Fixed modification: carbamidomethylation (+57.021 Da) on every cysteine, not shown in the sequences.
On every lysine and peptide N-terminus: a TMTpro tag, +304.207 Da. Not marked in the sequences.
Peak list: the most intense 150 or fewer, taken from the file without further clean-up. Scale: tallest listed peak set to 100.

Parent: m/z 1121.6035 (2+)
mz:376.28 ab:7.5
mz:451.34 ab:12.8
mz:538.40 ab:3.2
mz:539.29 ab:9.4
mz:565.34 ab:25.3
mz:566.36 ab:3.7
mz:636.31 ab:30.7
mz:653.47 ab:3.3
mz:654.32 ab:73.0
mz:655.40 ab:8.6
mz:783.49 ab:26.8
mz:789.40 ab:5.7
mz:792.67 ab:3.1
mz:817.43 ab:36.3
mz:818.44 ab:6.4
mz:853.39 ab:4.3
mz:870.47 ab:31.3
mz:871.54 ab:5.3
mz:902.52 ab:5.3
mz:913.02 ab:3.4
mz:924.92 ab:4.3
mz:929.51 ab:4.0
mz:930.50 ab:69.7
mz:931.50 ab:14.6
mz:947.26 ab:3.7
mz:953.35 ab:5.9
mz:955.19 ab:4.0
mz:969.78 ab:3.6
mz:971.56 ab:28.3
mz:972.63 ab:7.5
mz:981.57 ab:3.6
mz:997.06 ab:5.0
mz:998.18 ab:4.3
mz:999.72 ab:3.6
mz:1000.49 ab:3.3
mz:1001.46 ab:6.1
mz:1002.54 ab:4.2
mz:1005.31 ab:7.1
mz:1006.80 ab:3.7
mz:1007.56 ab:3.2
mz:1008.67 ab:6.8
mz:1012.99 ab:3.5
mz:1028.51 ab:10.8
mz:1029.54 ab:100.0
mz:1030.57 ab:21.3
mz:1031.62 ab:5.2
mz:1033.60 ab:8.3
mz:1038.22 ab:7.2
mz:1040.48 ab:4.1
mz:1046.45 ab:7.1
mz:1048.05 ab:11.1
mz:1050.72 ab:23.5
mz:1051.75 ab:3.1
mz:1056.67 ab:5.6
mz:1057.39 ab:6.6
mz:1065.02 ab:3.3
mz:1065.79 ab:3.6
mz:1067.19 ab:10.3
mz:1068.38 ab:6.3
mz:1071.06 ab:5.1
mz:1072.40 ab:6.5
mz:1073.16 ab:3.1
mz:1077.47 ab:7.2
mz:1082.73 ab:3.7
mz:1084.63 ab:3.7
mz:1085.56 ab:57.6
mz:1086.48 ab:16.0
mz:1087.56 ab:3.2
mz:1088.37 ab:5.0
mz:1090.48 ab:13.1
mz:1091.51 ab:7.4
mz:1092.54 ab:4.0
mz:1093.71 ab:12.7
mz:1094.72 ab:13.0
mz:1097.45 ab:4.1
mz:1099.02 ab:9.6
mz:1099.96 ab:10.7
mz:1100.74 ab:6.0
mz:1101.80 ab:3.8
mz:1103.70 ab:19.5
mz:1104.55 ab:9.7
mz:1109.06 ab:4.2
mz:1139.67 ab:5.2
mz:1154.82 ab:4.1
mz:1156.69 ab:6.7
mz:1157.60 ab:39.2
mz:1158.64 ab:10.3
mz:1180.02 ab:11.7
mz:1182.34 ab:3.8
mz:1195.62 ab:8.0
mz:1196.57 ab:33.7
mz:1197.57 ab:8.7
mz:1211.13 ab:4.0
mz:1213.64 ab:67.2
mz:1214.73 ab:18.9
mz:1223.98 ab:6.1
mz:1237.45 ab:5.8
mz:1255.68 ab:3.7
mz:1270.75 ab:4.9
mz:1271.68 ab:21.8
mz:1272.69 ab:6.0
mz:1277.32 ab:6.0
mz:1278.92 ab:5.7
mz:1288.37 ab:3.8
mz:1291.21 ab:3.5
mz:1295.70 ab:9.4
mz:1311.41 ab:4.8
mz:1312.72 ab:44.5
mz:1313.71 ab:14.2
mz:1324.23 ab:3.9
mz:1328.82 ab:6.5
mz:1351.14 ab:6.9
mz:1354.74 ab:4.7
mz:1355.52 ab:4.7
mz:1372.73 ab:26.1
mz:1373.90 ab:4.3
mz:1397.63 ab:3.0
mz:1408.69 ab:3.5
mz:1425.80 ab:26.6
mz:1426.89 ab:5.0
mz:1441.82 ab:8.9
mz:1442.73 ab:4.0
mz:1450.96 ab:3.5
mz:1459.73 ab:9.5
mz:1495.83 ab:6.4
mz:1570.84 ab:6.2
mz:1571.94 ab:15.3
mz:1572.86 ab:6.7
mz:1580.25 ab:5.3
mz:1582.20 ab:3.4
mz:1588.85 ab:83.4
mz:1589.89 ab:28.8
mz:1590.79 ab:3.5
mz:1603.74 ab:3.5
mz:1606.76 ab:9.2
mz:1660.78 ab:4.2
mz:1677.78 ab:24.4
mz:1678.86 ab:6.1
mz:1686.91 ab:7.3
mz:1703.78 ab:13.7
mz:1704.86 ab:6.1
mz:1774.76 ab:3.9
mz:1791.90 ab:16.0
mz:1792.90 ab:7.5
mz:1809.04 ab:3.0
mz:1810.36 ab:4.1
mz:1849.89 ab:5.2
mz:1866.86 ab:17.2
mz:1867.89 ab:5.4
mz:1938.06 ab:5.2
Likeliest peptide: AYDYLVQNTSFANK (99%)
PTMs: only the fixed ones
Molecular formula: C90[13C]14H158N20[15N]4O30
Monoisotopic mass: 2241.1927 Da
Error: -0.1 ppm
Intensity explained: 69%
Cleavages seen: 13 of 13
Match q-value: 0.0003
Observed mass: 2241.192 Da
Order not fixed by the main ion series: none
Fragment assignments:
| m/z | ion |
|---|---|
| 1029.54 | b6 |
| 1588.85 | y11 |
| 654.32 | b3 |
| 930.50 | b5 |
| 1213.64 | y8 |
| 1085.56 | y7 |
| 1312.72 | y9 |
| 1157.60 | b7 |
| 817.43 | b4 |
| 1196.57 | y8-17 |
| 870.47 | y5 |
| 636.31 | y3 or b3-18 |
| 1589.89 | y11 M+1 |
| 971.56 | y6 |
| 783.49 | y4 |
| 1425.80 | y10 |
| 1372.73 | b9 |
| 565.34 | y2 |
| 1677.78 | b12 |
| 1271.68 | b8 |
| 1030.57 | b6 M+1 |
| 1214.73 | y8 M+1 |
| 1866.86 | y13 |
| 1791.90 | b13 |
| 1086.48 | y7 M+1 |
| 931.50 | b5 M+1 |
| 1313.71 | y9 M+1 |
| 1703.78 | y12 |
| 451.34 | y1 |
| 1158.64 | b7 M+1 |
| 1459.73 | b10 |
| 539.29 | b2 |
| 1295.70 | y9-17 |
| 1606.76 | b11 |
| 1197.57 | y8-17 M+1 |
| 655.40 | b3 M+1 |
| 1195.62 | y8-18 |
| 1792.90 | b13 M+1 |
| 376.28 | b1 |
| 972.63 | y6 M+1 |
| 1686.91 | y12-17 |
| 818.44 | b4 M+1 |
| 1570.84 | y11-18 |
| 1704.86 | y12 M+1 |
| 1001.46 | a6 |
| 1678.86 | b12 M+1 |
| 1272.69 | b8 M+1 |
| 789.40 | a4 |
| 1867.89 | y13 M+1 |
| 902.52 | a5 |
| 871.54 | y5 M+1 |
| 1139.67 | b7-18 |
| 1849.89 | y13-17 |
| 1426.89 | y10 M+1 |
| 1354.74 | b9-18 |
| 1373.90 | b9 M+1 |
| 1660.78 | b12-17 |
| 1774.76 | b13-17 |
| 566.36 | y2 M+1 |

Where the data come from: The biological material was derived from Homo sapiens. Sample details: material: retina (macular punch inferior to fovea); mixed in multiplex: post-mortem interval 12 h and 18 h, 7 donors; fraction: high pH fraction 32% acetonitrile. For digestion, trypsin was used. The instrument in this experiment was Orbitrap Eclipse; ions were fragmented by CID. Expect fragment mass errors of up to 0.5 m/z.